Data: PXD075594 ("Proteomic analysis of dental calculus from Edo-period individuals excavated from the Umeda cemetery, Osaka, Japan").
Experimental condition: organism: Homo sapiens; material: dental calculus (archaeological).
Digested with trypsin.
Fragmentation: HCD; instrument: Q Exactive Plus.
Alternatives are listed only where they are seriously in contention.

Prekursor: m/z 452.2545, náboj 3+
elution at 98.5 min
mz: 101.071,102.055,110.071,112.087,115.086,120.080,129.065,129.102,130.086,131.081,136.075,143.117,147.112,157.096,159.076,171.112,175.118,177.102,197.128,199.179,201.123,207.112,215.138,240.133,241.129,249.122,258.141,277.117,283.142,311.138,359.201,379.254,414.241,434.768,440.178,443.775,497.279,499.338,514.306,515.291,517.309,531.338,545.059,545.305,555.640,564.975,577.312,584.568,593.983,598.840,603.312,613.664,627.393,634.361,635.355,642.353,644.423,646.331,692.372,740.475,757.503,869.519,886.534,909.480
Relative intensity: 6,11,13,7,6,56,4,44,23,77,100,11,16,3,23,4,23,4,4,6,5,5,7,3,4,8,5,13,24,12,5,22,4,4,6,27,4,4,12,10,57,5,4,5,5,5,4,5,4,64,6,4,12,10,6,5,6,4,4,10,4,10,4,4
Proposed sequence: SAYFEILSRIR, probability 99%
PTMs: none | Elemental formula: C62H99N17O17 | Precursor error: +0.9 ppm | Explained intensity: 70% | Cleavages seen: 8 of 10
Peak annotations: 136.08 immonium Y | 131.08 a2+ | 598.84 y9++ | 517.31 y8++ | 120.08 immonium F | 443.78 y7++ | 283.14 internal YF-CO | 159.08 b2+ | 175.12 y1+ | 379.25 y6++ | 277.12 internal FE | 627.39 y5-NH3+ | 514.31 y4-NH3+ | 311.14 internal YF | 102.06 immonium E | 634.36 y10++ | 869.52 y7-NH3+ | 740.48 y6-NH3+ | 249.12 internal FE-CO | 112.09 immonium R-NH3 | 644.42 y5+ | 440.18 internal YFE | 201.12 internal LS | 531.34 y4+ | 757.50 y6+ | 886.53 y7+ | 434.77 y7-H2O++